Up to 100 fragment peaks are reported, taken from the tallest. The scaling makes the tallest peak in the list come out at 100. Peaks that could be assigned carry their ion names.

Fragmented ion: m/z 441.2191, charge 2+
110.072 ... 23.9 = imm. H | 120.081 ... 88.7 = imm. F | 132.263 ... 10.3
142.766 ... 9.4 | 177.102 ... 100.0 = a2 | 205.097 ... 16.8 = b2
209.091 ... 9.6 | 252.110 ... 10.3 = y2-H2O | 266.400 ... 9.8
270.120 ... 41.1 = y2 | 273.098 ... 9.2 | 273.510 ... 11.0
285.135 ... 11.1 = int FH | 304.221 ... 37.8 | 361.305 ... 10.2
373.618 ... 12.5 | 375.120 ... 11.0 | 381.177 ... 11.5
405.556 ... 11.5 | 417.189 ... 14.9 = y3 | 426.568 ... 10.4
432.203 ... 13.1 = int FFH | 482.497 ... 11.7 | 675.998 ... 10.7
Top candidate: GFLFFHN - 0.80
Neutral mass: 880.424 Da

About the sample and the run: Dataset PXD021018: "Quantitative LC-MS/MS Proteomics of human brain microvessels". Sample species: Homo sapiens. Label-free quantitative proteomics of microvessels isolated from human brain samples to measure drug-metabolizing enzymes, transporters and other proteins for use in physiologically based pharmacokinetic models. The samples are individual donor brains. Conditions of this sample: material: brain microvessels; extract: tryptic peptides (FASP). Digestion enzyme: trypsin. MS/MS on Q Exactive HF, fragmentation by HCD.